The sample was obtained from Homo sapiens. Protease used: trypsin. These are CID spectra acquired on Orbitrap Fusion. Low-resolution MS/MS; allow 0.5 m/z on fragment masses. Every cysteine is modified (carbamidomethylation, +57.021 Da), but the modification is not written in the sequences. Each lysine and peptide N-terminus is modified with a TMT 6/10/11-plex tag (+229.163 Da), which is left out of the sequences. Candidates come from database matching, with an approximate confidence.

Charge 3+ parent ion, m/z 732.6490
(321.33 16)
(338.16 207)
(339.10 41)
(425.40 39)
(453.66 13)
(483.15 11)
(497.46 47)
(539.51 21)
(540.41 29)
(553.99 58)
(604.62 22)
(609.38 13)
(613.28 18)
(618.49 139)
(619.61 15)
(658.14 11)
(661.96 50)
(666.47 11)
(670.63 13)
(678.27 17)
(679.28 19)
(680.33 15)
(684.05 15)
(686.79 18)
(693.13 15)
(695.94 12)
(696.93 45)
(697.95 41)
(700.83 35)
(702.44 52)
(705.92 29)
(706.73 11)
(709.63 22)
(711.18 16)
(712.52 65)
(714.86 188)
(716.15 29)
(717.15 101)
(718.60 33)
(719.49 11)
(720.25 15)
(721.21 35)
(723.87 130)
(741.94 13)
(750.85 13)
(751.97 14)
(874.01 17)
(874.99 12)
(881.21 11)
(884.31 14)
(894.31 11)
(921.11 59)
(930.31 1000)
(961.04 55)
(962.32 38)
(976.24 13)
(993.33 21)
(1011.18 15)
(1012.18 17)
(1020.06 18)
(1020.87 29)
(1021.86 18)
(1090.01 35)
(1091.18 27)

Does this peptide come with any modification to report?
Modifications to report: none.

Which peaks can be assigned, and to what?
  338.16 y2+
  618.49 b9++
  930.31 b14++
  961.04 y7+
  993.33 b7+
  1090.01 y8+
  1091.18 y8+ 13C

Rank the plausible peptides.
RSCSEGSIESCTCDYR, probability 99%

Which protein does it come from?
Proto-oncogene Wnt-1 (WNT1, P04628), residues 141 to 156.

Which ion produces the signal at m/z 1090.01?
m/z: 1090.01 | Ion: y8+ | Description: the last 8 residues (ESCTCDYR), charge 1+